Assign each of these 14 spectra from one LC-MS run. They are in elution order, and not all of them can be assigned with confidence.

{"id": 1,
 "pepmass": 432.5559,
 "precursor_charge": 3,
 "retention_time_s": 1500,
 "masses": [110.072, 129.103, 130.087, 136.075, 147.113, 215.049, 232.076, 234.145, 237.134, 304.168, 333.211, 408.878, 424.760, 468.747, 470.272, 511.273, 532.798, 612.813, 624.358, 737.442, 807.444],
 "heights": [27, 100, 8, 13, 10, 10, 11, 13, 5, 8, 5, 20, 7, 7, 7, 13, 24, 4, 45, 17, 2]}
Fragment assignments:
147.113 → y_1 +K
234.145 → y_2 +S
333.211 → y_3 +V
470.272 → y_4 +H
304.168 → y_5++ +H
807.444 → y_7 +IS
468.747 → y_8++ +E
532.798 → y_9++ +K
612.813 → y_10++ +C[Carbamidomethyl]
408.878 → y_10+++
232.076 → b_2 +AC[Carbamidomethyl]
129.103 → y_1-H2O
130.087 → y_1-NH3
110.072 → Imm-H
Assignment: AC[Carbamidomethyl]KEISHHVSK
How sure: 0.99
Calculated monoisotopic mass: 1294.6452 Da
Bond coverage: 9 of 10
Protein: Fructose-1,6-bisphosphatase class 1 (fbp, Q88CY9)

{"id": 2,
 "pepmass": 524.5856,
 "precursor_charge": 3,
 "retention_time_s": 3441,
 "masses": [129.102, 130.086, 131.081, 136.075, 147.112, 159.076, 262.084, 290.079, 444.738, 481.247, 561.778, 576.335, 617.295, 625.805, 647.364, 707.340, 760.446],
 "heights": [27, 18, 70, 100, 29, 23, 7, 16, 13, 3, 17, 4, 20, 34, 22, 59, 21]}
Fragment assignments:
147.112 → y_1 +K
561.778 → y_9++
625.805 → y_10++ +Q
707.340 → y_11++ +Y
159.076 → b_2 +SA
129.102 → y_1-H2O
130.086 → y_1-NH3
617.295 → y_10-NH3++
131.081 → a_2
136.075 → Imm-Y
Assignment: SAYQNNGREEYLK
How sure: 0.90
Calculated monoisotopic mass: 1570.7376 Da
Bond coverage: 4 of 12
Protein: Peptidase, M23/M37 family (PP_5057, Q88CX3)

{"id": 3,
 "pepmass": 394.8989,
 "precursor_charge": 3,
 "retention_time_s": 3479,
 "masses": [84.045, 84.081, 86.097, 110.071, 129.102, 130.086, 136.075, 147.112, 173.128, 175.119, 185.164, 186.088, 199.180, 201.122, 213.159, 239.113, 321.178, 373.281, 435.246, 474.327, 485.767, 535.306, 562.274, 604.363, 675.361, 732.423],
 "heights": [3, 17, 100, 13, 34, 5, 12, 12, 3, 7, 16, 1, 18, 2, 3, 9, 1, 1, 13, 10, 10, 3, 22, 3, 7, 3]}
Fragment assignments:
147.112 → y_1 +K
321.178 → y_3 +SS
604.363 → y_6 +GLL
732.423 → y_7 +Q
435.246 → y_8++ +H
485.767 → y_9++ +T
535.306 → y_10++ +V
213.159 → b_2 +IV
129.102 → y_1-H2O
130.086 → y_1-NH3
185.164 → a_2
173.128 → int(VT-CO)
186.088 → int(QG)
201.122 → int(VT)
239.113 → int(TH)
84.045 → Imm-Q-NH3
84.081 → Imm-K-NH3
86.097 → Imm-L/I
110.071 → Imm-H
Assignment: IVTHQGLLSSK
How sure: 0.99
Calculated monoisotopic mass: 1181.6768 Da
Bond coverage: 7 of 10
Protein: Integration host factor subunit beta (ihfB, P0A128)

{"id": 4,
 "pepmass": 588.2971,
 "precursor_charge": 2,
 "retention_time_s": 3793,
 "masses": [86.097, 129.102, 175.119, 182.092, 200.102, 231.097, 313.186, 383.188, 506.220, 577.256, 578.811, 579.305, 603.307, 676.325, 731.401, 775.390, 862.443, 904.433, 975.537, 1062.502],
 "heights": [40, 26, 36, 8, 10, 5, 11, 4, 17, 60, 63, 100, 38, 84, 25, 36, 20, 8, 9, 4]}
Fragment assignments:
175.119 → y_1 +R
506.220 → y_4 +SED
577.256 → y_5 +A
676.325 → y_6 +V
775.390 → y_7 +V
904.433 → y_8 +E
1062.502 → y_10 +GT
383.188 → b_4-H2O
231.097 → int(TE)
86.097 → Imm-L/I
Assignment: LGTEVVASEDR
How sure: 0.99
Calculated monoisotopic mass: 1174.5830 Da
Bond coverage: 7 of 10
Protein: Probable malate:quinone oxidoreductase 2 (mqo2, Q88NF9)

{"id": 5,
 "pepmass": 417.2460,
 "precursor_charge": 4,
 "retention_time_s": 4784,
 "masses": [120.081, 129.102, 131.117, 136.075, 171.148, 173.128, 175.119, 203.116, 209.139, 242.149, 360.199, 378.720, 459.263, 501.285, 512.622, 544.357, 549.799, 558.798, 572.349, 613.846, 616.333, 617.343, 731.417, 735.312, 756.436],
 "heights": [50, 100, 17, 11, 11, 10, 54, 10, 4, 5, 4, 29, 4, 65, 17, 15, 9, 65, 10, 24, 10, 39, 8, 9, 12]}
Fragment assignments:
175.119 → y_1 +R
544.357 → y_4 +LQK
756.436 → y_6 +PD
378.720 → y_6++
549.799 → y_9++ +VEN
613.846 → y_10++ +K
242.149 → b_2 +LQ
Assignment: LQVVKVENPDLQKR
How sure: 0.90
Calculated monoisotopic mass: 1664.9574 Da
Bond coverage: 6 of 13
Protein: Uncharacterized protein (PP_3611, Q88GV6)

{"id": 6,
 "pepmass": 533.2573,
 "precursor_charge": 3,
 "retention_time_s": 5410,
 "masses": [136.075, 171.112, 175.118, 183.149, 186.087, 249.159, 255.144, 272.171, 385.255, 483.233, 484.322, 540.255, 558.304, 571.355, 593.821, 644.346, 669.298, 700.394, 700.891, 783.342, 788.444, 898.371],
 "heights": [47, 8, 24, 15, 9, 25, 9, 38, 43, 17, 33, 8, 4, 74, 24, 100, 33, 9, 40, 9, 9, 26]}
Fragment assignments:
175.118 → y_1 +R
272.171 → y_2 +P
385.255 → y_3 +L
484.322 → y_4 +V
571.355 → y_5 +S
700.394 → y_6 +E
483.233 → b_3 +RYY
540.255 → b_4 +G
669.298 → b_5 +E
783.342 → b_6 +N
898.371 → b_7 +D
255.144 → y_2-NH3
136.075 → Imm-Y
Assignment: RYYGENDESVLPR
How sure: 0.99
Calculated monoisotopic mass: 1596.7532 Da
Bond coverage: 10 of 12
Protein: Dihydroxy-acid dehydratase (ilvD, Q88CQ2)

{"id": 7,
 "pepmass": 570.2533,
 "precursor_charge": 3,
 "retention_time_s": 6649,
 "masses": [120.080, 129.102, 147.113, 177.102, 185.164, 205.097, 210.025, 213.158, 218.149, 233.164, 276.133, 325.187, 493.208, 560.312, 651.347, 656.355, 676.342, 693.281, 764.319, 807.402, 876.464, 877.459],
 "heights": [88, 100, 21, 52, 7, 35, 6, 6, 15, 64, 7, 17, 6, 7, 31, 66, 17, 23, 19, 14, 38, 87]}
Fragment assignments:
147.113 → y_1 +K
493.208 → y_4 +AC[Carbamidomethyl]D
693.281 → y_6 +AE
764.319 → y_7 +A
205.097 → b_2 +GF
276.133 → b_3 +A
129.102 → y_1-H2O
177.102 → a_2
120.080 → Imm-F
Assignment: GFAVDTPEQAAEAC[Carbamidomethyl]DK
How sure: 0.90
Calculated monoisotopic mass: 1707.7410 Da
Bond coverage: 6 of 15
Protein: Succinate--CoA ligase [ADP-forming] subunit beta (sucC, Q88FB2)

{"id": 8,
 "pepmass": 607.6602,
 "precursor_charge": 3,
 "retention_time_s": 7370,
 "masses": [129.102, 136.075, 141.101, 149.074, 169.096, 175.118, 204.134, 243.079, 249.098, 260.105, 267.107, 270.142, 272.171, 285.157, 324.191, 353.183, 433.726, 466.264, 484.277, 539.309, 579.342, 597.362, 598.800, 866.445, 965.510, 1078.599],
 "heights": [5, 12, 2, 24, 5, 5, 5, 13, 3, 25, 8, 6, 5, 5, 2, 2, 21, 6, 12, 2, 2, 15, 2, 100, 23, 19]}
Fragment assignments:
175.118 → y_1 +R
539.309 → y_4 +HVQ
866.445 → y_7 +PTE
433.726 → y_7++
965.510 → y_8 +V
1078.599 → y_9 +L
260.105 → b_2 +MQ
243.079 → b_2-NH3
141.101 → int(PA-CO)
169.096 → int(PA)
249.098 → int(EH-H2O)
267.107 → int(EH)
270.142 → int(PAT)
484.277 → int(PATTL)
597.362 → int(PATTLL)
Assignment: MQPATTLLVPTEHVQR
How sure: 0.90
Calculated monoisotopic mass: 1819.9615 Da
Bond coverage: 6 of 15
Protein: Pirin family protein (PP_4177, Q88FC1)

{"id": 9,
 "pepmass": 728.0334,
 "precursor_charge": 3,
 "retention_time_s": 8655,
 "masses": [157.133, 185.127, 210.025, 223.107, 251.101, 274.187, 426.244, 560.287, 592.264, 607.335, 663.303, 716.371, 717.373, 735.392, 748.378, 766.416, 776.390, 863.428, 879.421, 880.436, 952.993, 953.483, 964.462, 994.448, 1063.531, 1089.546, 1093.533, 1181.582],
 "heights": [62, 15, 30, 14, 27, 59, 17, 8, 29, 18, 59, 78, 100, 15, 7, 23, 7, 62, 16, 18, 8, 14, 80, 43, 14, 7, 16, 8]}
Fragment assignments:
592.264 → y_5
663.303 → y_6 +A
776.390 → y_7 +L
863.428 → y_8 +S
964.462 → y_9 +T
1063.531 → y_10 +V
607.335 → b_5
735.392 → b_7 +GA
560.287 → b_10++ +QQQ
717.373 → b_7-H2O
157.133 → int(LA-CO)
185.127 → int(LA)
Assignment: HGLWIGAQQQVTSLASDQSR
How sure: 0.65
Could also be: HGLWLGAQQQVTSLASDQSR - 0.25
Mass alone cannot separate the I and L versions.

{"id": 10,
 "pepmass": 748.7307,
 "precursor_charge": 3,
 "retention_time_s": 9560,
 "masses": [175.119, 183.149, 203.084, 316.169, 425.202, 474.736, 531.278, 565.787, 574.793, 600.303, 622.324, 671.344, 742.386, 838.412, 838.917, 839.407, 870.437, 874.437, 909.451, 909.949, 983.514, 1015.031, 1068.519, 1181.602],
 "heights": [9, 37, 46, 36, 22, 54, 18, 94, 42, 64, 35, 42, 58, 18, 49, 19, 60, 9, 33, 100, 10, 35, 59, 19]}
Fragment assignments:
175.119 → y_1 +R
600.303 → y_6
671.344 → y_7 +A
742.386 → y_8 +A
870.437 → y_9 +Q
983.514 → y_10 +L
425.202 → b_7++
474.736 → b_8++ +V
531.278 → b_9++ +L
574.793 → b_10++ +S
565.787 → b_10-H2O++
622.324 → b_11-H2O++
Assignment: NSRPHQEVLSLLQAAGAEAPR
How sure: 0.99
Calculated monoisotopic mass: 2243.1771 Da
Bond coverage: 10 of 20
Protein: Transcriptional regulator, LysR family (PP_4579, Q88E87)

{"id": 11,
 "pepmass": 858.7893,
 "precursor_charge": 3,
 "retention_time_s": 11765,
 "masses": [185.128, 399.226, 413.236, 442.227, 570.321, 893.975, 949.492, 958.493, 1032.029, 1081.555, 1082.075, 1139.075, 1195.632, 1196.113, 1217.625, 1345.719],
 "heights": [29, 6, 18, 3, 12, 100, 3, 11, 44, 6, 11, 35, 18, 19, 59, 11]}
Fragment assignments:
1217.625 → y_12
1345.719 → y_13 +K
893.975 → y_18++
958.493 → y_19++ +E
1032.029 → y_20++ +F
1081.555 → y_21++ +V
1139.075 → y_22++ +D
185.128 → b_2 +AI
413.236 → b_4 +ID
949.492 → y_19-H2O++
442.227 → int(PGSTV)
570.321 → int(PGSTVK)
Assignment: AIIDVFEPGSTVKPISMSAALQSGR
How sure: 0.65
Could also be: AIIDVFEPGSTVKPLSMSAALQSGR - 0.20
Mass alone cannot separate the I and L versions.

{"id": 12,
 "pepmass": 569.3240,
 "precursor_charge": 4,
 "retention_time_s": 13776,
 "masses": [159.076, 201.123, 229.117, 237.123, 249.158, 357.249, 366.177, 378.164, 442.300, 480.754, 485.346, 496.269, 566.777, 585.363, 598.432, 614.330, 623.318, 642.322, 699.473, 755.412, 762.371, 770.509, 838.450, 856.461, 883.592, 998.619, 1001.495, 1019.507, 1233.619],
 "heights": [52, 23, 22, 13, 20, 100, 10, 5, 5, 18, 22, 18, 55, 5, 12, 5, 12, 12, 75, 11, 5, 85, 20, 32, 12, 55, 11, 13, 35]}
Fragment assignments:
357.249 → y_3 +PLK
485.346 → y_4 +K
598.432 → y_5 +L
699.473 → y_6 +T
770.509 → y_7 +A
883.592 → y_8 +L
442.300 → y_8++
998.619 → y_9 +D
159.076 → b_2 +SA
201.123 → int(ID-CO)
229.117 → int(ID)
366.177 → int(IDH)
378.164 → int(YVD)
Assignment: SAYIDHLLTYVDLATLKPLK
How sure: 0.90
Calculated monoisotopic mass: 2273.2671 Da
Bond coverage: 8 of 19
Protein: phosphomannomutase (cpsG, Q88LZ9)

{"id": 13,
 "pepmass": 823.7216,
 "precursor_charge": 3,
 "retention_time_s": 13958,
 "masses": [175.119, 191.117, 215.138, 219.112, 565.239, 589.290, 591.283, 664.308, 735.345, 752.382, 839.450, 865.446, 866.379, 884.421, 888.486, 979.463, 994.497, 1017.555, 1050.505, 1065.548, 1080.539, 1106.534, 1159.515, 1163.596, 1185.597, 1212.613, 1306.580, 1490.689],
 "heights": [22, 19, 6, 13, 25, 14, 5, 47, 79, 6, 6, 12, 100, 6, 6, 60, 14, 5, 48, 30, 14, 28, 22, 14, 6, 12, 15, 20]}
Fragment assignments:
175.119 → y_1 +R
565.239 → y_4 +C[Carbamidomethyl]TE
664.308 → y_5 +V
735.345 → y_6 +A
866.379 → y_7 +M
979.463 → y_8 +I
1050.505 → y_9 +A
1163.596 → y_10 +L
1159.515 → b_10
1306.580 → b_11 +F
1490.689 → b_13 +LA
Assignment: KC[Carbamidomethyl]TYAYLDSGFLAIMAVC[Carbamidomethyl]TER
How sure: 0.90
Calculated monoisotopic mass: 2468.1538 Da
Bond coverage: 9 of 20
Protein: p-47-related protein (PP_2007, Q88LC8)

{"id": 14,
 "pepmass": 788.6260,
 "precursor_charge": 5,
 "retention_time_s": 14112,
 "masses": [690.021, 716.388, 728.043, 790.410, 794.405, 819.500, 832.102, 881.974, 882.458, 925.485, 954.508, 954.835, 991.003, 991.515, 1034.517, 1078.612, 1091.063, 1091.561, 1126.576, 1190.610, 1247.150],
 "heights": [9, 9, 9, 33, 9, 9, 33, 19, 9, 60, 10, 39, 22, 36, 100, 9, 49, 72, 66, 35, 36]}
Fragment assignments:
881.974 → y_16++
925.485 → y_17++ +S
991.003 → y_18++ +M
1034.517 → y_19++ +S
690.021 → y_19+++
1091.063 → y_20++ +L
1126.576 → y_21++ +A
1190.610 → y_22++ +Q
1247.150 → y_23++ +L
954.508 → y_27+++
819.500 → b_8
1078.612 → b_11 +MAG
1091.561 → y_20++ isotope
Assignment: VIKPGPVQMAGPTAVLQALSMSGGLDKFADESEIKVVR
How sure: 0.90
Calculated monoisotopic mass: 3938.1009 Da
Bond coverage: 10 of 37
Protein: Polysaccharide exported protein (PP_3126, Q88I75)

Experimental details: Sample: Pseudomonas putida KT2440. Recorded for this sample: strain: PaW85 (KT2440 isogenic); material: whole cells; genotype: rluA deletion; medium: M9 glucose + casamino acids; time: mid-log phase. The peptides result from digestion with trypsin. Measurements were performed with LTQ Orbitrap XL as the instrument.